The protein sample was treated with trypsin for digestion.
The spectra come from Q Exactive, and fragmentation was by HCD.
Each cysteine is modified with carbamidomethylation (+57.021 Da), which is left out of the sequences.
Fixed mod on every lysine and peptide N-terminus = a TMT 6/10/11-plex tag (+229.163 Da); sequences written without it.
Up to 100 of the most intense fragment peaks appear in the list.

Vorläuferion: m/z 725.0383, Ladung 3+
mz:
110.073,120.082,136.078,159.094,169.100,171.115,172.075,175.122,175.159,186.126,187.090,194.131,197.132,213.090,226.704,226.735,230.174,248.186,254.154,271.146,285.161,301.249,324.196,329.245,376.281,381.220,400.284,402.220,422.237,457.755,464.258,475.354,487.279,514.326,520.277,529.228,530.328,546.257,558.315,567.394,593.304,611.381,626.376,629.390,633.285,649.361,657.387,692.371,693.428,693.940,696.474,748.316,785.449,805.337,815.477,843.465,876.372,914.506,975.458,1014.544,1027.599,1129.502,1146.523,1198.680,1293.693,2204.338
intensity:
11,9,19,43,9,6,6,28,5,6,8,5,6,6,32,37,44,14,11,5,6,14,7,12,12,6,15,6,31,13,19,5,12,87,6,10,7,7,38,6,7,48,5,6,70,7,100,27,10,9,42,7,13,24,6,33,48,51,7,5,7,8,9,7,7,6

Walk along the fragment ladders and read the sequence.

The precursor is at m/z 725.0383, its charge is 3+, and its neutral mass is 2172.093 Da.

We read the y series from the C-terminus, starting from water plus a proton (19.018):
y1 175.122: +156.104 = R
y? 546.257: +371.135 = an open gap
y? 633.285: +87.028 = S
y? 748.316: +115.031 = D
y? 805.337: +57.021 = G
y? 876.372: +71.035 = A
y? 975.458: +99.086 = V
y? 1146.523: +171.065 = possibly G + N (order not shown)
Subtract the last y ion from the whole peptide (MH+): 1026.58 = an open gap

Start at 1.007 (a proton) and follow the b series from the N-terminus:
b2 487.279: +486.272 = possibly A + W, or E + Q, after taking off the terminal +229.16 (order not shown)
b3 558.315: +71.036 = A
b4 657.387: +99.072 = V
b5 843.465: +186.078 = W
b6 914.506: +71.041 = A
b7 1027.599: +113.093 = L/I
b9 1198.680: +171.081 = possibly G + N (order not shown)

The steps fix [486.272 Da]AVWAL[171.081 Da]VAGDS[371.135 Da]R, where a mass stands for residues that they leave open. L = Leu or Ile.

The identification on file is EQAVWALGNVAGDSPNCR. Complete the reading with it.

[TMT6plex]-EQ accounts for the 486.272 gap (calc. 486.264).
GN accounts for the 171.081 gap (calc. 171.064).
PNC[Carbamidomethyl] accounts for the 371.135 gap (calc. 371.126).
Total: 2172.058 Da calculated, 2172.093 Da from the precursor.

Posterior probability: 99%
Explained peaks: {"159.094": "imm(W)", "171.115": "int AV", "172.075": "int GN", "175.122": "y1", "230.174": "whole tag", "271.146": "int GNV", "285.161": "int LGN", "487.279": "b2", "529.228": "y4-NH3", "530.328": "a3", "546.257": "y4", "558.315": "b3", "629.390": "a4", "633.285": "y5", "657.387": "b4", "748.316": "y6", "805.337": "y7", "815.477": "a5", "843.465": "b5", "876.372": "y8", "914.506": "b6", "975.458": "y9", "1027.599": "b7", "1129.502": "y11-NH3", "1146.523": "y11", "1198.680": "b9"}